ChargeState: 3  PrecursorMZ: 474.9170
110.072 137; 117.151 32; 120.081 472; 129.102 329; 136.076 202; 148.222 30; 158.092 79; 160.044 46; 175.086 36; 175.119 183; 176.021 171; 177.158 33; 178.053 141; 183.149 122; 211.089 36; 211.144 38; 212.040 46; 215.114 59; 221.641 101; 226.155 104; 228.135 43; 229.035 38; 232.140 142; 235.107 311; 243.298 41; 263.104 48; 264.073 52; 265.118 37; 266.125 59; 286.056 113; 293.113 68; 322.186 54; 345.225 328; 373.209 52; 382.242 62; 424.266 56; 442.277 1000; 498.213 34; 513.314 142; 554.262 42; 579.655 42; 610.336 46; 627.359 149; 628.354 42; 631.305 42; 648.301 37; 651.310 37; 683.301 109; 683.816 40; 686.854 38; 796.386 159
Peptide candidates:
* DFKYELNAPIGR [99%]
PTMs: none
Formula: C65H99N17O19
Calculated monoisotopic mass: 1421.7303 Da
Precursor mass error: -0.8 ppm
Explained intensity: 67%
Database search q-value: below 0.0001
Protein match: Uncharacterized protein (LtaPh_3026500, A0A640KMQ3)
Position in protein: 456-467
Peak annotations: 175.119 [y1+], 232.140 [y2+], 345.225 [y3+], 442.277 [y4+], 221.641 [y4++], 513.314 [y5+], 627.359 [y6+], 263.104 [b2+], 554.262 [b4+], 683.301 [b5+], 796.386 [b6+], 158.092 [y1-NH3+], 215.114 [y2-NH3+], 424.266 [y4-H2O+], 610.336 [y6-NH3+], 235.107 [a2+], 183.149 [PI-CO internal], 211.144 [PI internal], 228.135 [LN internal], 265.118 [YE-CO internal], 293.113 [YE internal], 120.081 [imm F], 136.076 [imm Y]

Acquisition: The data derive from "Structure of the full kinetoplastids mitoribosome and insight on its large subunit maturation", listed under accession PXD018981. The study's record names Leishmania tarentolae and Trypanosoma cruzi cruzi. The sample was digested using trypsin. The spectra were recorded on Q Exactive.